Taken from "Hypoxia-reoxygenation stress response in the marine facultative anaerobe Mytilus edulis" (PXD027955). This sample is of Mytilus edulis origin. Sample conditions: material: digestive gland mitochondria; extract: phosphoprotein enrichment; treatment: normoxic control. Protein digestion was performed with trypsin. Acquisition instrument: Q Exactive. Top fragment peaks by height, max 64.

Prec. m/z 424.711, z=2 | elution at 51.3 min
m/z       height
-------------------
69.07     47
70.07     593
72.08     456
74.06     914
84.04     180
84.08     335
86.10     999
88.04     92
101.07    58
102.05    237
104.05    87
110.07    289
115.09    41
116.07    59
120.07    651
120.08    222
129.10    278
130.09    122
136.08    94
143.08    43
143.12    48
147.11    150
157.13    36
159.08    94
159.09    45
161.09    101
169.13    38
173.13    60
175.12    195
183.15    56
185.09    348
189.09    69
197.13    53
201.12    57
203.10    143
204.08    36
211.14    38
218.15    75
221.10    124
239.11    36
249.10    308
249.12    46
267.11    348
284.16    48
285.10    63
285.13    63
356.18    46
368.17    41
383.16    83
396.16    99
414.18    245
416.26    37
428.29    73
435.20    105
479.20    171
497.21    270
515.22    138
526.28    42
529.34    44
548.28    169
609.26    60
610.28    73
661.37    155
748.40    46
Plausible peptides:
1. EHFTITT - fairly confident, 90%
Calculated mass: 847.4076 Da; Matched intensity: 49%; Protein match: Haloacid dehalogenase-like hydrolase domain-containing 5 (MEDL_65606, A0A8S3VKH6); Residues: 423-429; Order taken from the database: E1-H2, I5-T6
Interpreted peaks: 74.06 -> immonium T, 84.04 -> immonium E-H2O, 86.10 -> immonium L/I, 102.05 -> a1, 110.07 -> immonium H, 120.07 -> y1, 120.08 -> immonium F, 203.10 -> y2-H2O, 239.11 -> a2, 249.10 -> b2-H2O, 267.11 -> b2, 356.18 -> b6-H2O++, 396.16 -> b3-H2O, 414.18 -> b3, 497.21 -> b4-H2O, 515.22 -> b4